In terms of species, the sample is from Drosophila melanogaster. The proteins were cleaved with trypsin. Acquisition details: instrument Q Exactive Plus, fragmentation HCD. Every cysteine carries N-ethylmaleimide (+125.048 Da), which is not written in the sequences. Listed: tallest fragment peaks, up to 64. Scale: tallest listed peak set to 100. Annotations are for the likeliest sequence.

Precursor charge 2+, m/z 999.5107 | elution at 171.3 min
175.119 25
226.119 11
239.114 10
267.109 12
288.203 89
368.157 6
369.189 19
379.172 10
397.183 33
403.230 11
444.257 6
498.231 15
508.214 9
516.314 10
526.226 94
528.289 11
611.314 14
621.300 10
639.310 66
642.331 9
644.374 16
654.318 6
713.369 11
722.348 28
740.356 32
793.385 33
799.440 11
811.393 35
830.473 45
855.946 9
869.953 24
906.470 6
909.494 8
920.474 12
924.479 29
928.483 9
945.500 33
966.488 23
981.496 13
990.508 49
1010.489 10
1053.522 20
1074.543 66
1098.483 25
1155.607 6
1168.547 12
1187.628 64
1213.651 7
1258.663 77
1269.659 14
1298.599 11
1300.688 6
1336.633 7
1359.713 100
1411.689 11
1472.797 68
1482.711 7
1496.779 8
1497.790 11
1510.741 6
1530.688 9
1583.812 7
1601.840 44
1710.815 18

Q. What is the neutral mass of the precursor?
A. The expression (m/z − 1.00728) × 2 evaluates to 1997.007 Da.

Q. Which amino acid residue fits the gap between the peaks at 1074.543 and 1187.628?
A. Here the gap is 113.085, a match for leucine or isoleucine (L/I) with its residue mass of 113.084.

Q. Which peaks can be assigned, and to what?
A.
175.119 y1
239.114 TH internal
267.109 HE internal
288.203 y2
368.157 THE internal
369.189 a4
379.172 b4-H2O
397.183 b4
403.230 y3
498.231 a5
508.214 b5-H2O
516.314 y4
526.226 b5
611.314 a6
621.300 b6-H2O
639.310 b6
644.374 y5
722.348 b7-H2O
740.356 b7
793.385 b8-H2O
811.393 b8
830.473 y7
869.953 y15++
906.470 b9-H2O
920.474 y16++
924.479 b9
945.500 y8
990.508 precursor-H2O++
1053.522 b10
1074.543 y9
1168.547 b11
1187.628 y10
1258.663 y11
1336.633 b13-H2O
1359.713 y12
1472.797 y13
1482.711 b14
1601.840 y14
1710.815 b16

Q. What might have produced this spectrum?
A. ASTHELTALEDSVQLDLR, almost certain